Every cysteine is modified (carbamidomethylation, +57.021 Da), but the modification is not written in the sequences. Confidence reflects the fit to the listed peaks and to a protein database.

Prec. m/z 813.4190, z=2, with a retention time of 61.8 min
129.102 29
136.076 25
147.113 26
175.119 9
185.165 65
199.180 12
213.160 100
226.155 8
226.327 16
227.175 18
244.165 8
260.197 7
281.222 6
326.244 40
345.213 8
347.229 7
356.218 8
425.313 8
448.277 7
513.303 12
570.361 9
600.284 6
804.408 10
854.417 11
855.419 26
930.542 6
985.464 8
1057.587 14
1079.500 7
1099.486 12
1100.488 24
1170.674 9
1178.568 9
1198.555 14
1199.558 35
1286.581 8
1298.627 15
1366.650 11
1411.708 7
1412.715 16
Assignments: {"129.102": "y1-H2O", "147.113": "y1", "1366.650": "b12", "1178.568": "b10", "347.229": "y3", "1079.500": "b9", "260.197": "y2", "448.277": "y4"}
Candidates, best first:
- SFEERVETTVTSLK - fairly high
Modifications: none
Formula: C70H116N18O26
Calculated mass: 1624.8308 Da
Precursor mass error: -4.5 ppm
Intensity explained: 15%
Backbone bonds with an ion: 5 of 13
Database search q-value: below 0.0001
Species: Rattus norvegicus
Neutral mass: 1624.823 Da
Order taken from the database: S1-T9
Probably co-isolated: LLEVLSGETLPKPTK [z=2] - b2 227.175, y3 345.213, b3 356.218, y5 570.361, y10 1057.587, y11 1170.674

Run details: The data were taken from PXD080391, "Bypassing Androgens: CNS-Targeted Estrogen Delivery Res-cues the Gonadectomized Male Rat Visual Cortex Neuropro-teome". Material from Rattus norvegicus was analysed. The study asks how androgen deprivation by orchiectomy changes the visual cortex proteome of male Brown Norway rats. It also tests whether brain-targeted estradiol delivery from DHED prodrug eye drops reverses these changes. The discovery comparison is intact (naive) versus orchiectomized rats, n=5 each; a second set compares orchiectomized rats given DHED or vehicle eye drops for 21 days. Recorded for this sample: strain: Brown Norway; material: visual cortex; treatment: orchiectomy. Protease used: trypsin. Instrument of acquisition: Orbitrap Exploris 480.